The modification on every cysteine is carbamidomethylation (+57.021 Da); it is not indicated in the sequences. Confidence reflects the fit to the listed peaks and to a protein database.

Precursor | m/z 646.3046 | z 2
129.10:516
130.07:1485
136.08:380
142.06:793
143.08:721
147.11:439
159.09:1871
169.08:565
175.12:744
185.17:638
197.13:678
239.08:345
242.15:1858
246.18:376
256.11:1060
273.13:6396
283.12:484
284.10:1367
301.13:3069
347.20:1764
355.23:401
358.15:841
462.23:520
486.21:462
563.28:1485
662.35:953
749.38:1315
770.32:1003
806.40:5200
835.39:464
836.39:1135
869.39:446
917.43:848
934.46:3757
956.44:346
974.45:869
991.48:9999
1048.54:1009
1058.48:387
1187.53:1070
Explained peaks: 175.12 y1 | 347.20 y3 | 462.23 y4 | 563.28 y5 | 662.35 y6 | 749.38 y7 | 806.40 y8 | 934.46 y9 | 991.48 y10 | 301.13 b2 | 358.15 b3 | 486.21 b4 | 917.43 y9-NH3 | 974.45 y10-NH3 | 283.12 b2-H2O | 284.10 b2-NH3 | 273.13 a2 | 159.09 imm. W
Proposed peptide: NWGQGSVTDATR
Probability correct: 99%
Formula: C53H82N18O20
Calculated mass: 1290.5953 Da
Precursor mass error: -0.5 ppm
Share of listed intensity explained: 72%
Precursor neutral mass: 1290.595 Da

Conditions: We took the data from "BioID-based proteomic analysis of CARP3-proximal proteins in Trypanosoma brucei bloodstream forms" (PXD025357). The material is from Trypanosoma brucei. Sample details: material: cells; time: bloodstream form. The enzyme used for digestion was trypsin. Measured on Q Exactive. Multiply charged fragments may be listed at their singly charged m/z, since the data were charge-deconvoluted.